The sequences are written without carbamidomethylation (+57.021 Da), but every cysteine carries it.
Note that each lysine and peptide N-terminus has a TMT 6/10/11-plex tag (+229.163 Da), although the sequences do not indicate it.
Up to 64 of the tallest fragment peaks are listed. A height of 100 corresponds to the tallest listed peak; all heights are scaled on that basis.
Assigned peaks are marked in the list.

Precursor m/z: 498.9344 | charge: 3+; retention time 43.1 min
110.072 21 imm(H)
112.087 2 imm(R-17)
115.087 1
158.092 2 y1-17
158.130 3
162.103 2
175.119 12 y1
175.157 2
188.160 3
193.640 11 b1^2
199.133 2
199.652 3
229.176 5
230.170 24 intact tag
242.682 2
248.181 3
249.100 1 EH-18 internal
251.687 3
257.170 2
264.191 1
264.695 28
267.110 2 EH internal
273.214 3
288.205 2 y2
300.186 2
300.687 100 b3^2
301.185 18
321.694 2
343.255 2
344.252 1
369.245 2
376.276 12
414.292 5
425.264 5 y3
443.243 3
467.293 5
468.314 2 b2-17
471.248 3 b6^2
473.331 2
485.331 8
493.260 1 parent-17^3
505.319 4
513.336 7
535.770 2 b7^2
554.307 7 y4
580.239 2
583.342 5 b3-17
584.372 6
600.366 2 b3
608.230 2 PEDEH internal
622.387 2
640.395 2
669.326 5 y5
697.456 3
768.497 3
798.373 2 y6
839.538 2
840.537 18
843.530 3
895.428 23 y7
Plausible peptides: {"RVDPEDEHLR": "99%"}
Mods: only the fixed ones; Calculated mass: 1493.7789 Da; Mass error: +1.6 ppm; Explained intensity: 57%; Precursor neutral mass: 1493.781 Da; Residues whose order the peaks leave open: V2-D3

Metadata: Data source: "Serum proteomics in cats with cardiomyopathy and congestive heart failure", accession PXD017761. The sample originates from Felis catus. The study looks for serum protein biomarkers of feline primary cardiomyopathy with congestive heart failure. Serum from cats with cardiomyopathy and congestive heart failure, cats with asymptomatic cardiomyopathy and healthy cats was compared by TMT-based quantitative proteomics. Each run is a TMT sixplex pool of five samples plus a pooled internal standard. Recorded for this sample: material: serum. Protease: trypsin. The measurements were made on Q Exactive.